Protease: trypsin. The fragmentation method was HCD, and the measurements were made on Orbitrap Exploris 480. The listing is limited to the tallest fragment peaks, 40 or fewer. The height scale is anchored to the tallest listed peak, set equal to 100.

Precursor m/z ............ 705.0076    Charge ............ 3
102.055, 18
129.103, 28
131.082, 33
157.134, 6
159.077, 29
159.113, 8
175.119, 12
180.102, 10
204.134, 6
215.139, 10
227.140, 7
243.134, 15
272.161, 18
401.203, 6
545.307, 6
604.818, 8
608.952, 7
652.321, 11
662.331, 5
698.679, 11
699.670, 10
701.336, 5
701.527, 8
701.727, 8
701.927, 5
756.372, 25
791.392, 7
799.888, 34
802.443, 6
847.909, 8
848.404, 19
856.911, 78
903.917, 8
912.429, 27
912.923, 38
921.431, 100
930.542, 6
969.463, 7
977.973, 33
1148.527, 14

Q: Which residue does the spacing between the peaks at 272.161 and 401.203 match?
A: Measured gap 129.042 versus residue mass 129.043: a match to glutamate (E).

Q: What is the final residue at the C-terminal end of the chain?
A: Arginine, symbol R.

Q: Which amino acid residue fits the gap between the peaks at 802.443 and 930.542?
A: The separation is 128.099, consistent with lysine (K) at residue mass 128.095.

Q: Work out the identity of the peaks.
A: 175.119 y1, 545.307 y4, 802.443 y6, 930.542 y7, 604.818 y9²⁺, 662.331 y10²⁺, 756.372 y12²⁺, 799.888 y13²⁺, 856.911 y14²⁺, 921.431 y15²⁺, 977.973 y16²⁺, 652.321 y16³⁺, 159.077 b2, 272.161 b3, 401.203 b4, 847.909 y14-H2O²⁺, 848.404 y14-NH3²⁺, 912.429 y15-H2O²⁺, 912.923 y15-NH3²⁺, 969.463 y16-NH3²⁺, 131.082 a2, 215.139 internal IE-CO, 243.134 internal IE, 102.055 imm(E)

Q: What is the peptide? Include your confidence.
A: SAIENSTSDYDKEKLQER
P(correct): 99%